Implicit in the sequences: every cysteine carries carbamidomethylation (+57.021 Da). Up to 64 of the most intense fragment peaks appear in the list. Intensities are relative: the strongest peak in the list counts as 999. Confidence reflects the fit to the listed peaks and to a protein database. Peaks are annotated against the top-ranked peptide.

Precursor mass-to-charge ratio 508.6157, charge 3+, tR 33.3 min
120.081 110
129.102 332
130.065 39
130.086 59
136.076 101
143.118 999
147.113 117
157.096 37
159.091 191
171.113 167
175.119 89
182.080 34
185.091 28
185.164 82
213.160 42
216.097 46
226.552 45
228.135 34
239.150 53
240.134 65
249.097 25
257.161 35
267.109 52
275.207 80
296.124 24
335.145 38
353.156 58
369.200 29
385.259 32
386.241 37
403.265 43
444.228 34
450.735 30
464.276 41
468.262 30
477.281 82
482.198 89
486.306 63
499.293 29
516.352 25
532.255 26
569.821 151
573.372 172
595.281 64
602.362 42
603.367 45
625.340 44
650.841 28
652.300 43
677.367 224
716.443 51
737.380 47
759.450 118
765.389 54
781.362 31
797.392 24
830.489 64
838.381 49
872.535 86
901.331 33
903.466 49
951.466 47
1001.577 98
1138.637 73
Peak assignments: y_1 +K = 147.113, y_2 +K = 275.207, y_3 +Q = 403.265, y_4 +I = 516.352, y_5 +G = 573.372, y_6 +W = 759.450, y_7 +L = 872.535, y_8 +E = 1001.577, y_9 +H = 1138.637, y_9++ = 569.821, y_11++ +SQ = 677.367, b_2 +GI = 171.113, b_6 = 652.300, b_7 +L = 765.389, b_8 +W = 951.466, y_1-H2O = 129.102, y_1-NH3 = 130.086, y_3-NH3 = 386.241, y_10-NH3++ = 625.340, b_3-H2O = 240.134, a_2 = 143.118, SQ internal = 216.097, HE-H2O internal = 249.097, QK internal = 257.161, HE internal = 267.109, SQH-H2O internal = 335.145, SQH internal = 353.156, SQHE internal = 482.198, imm. W = 159.091
Best match: GISQHELWGIQKK (99%)
Mods: none | Formula: C69H110N20O19 | Theoretical neutral mass: 1522.8256 Da | Bonds covered: 10 of 12 | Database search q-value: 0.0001 | Protein: Membrane protein insertase YidC (yidC, H9UCU1) | Neutral mass: 1522.825 Da

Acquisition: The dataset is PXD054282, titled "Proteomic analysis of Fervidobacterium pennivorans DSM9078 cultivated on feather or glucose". The sample under study is from Fervidobacterium pennivorans DSM 9078. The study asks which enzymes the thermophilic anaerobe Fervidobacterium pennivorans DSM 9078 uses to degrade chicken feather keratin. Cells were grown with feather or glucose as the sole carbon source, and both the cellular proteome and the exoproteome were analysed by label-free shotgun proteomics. Experimental condition: strain: DSM 9078; genome: CP003260. Protein digestion was performed with trypsin. Recorded on Orbitrap Exploris 480.